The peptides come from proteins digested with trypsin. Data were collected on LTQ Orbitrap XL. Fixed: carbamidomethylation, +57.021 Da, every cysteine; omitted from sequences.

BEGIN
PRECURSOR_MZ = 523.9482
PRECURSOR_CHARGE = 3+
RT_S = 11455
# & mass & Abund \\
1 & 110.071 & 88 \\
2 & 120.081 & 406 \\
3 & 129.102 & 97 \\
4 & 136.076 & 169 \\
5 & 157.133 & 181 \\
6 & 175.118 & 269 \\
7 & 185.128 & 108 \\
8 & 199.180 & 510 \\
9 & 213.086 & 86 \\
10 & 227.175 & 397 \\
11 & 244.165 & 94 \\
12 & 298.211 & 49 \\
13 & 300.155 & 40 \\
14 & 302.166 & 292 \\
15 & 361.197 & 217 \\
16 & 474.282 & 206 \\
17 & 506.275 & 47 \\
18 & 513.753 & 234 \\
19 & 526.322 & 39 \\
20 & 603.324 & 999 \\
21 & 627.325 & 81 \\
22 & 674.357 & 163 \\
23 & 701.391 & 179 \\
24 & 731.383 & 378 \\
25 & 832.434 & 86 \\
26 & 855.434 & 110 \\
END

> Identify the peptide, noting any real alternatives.
* LLALDPDTGAEIWR [0.99]

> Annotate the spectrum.
603.32 [y4] | 199.18 [a2] | 227.18 [b2] | 731.38 [y6] | 302.17 [y4++] | 175.12 [y1] | 513.75 [y9-H2O++] | 361.20 [y2] | 474.28 [y3] | 157.13 [internal LA-CO] | 674.36 [y5] | 185.13 [internal LA] | 213.09 [internal DP] | 832.43 [y7] | 298.21 [b3] | 300.16 [internal ALD] | 526.32 [b5]

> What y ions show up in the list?
y1, y2, y3, y4, y5, y6 and y7.